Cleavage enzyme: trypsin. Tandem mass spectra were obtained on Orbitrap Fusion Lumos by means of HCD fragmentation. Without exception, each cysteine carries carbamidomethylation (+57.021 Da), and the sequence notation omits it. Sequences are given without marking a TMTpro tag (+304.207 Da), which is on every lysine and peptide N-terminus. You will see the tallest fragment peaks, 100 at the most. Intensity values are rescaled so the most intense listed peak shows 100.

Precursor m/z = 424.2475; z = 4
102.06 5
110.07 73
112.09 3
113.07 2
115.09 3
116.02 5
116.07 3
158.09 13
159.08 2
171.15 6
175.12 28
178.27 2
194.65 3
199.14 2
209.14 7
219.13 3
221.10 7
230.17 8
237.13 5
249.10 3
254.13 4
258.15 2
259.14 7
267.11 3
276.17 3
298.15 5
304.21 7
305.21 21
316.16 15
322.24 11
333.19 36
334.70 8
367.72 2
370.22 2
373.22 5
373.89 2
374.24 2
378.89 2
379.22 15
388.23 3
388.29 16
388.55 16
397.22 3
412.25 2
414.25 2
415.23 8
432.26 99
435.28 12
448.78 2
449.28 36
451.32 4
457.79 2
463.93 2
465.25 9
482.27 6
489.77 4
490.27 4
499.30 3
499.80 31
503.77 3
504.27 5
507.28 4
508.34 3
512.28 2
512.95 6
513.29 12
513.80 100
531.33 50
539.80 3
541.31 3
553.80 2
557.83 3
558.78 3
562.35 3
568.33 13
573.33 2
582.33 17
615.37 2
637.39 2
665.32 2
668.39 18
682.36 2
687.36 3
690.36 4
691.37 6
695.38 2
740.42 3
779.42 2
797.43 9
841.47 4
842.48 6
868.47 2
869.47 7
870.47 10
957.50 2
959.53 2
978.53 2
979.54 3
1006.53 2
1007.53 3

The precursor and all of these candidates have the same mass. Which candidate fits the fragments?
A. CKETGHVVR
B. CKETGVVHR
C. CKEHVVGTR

Answer C: CKEHVVGTR. b and y ions matched in the spectrum: 8 for A, 8 for B and 14 for C.

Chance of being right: 99%
What each peak is: 102.06 Imm-E, 110.07 Imm-H, 112.09 Imm-R-NH3, 158.09 y1-NH3, 159.08 int GT, 171.15 int VV-CO, 175.12 y1, 199.14 int VV, 209.14 int HV-CO, 237.13 int HV, 249.10 int EH-H2O, 258.15 int VGT, 259.14 y2-NH3, 267.11 int EH, 276.17 y2, 305.21 whole tag, 316.16 y3-NH3, 333.19 y3, 334.70 y6 2+, 388.55 b4 3+, 414.25 y4-H2O, 415.23 y4-NH3, 432.26 y4, 449.28 b2 2+, 465.25 b1, 513.80 b3 2+, 531.33 y5, 562.35 int KE, 573.33 b4-H2O 2+, 582.33 b4 2+, 615.37 y8 2+, 668.39 y6, 779.42 y7-H2O, 797.43 y7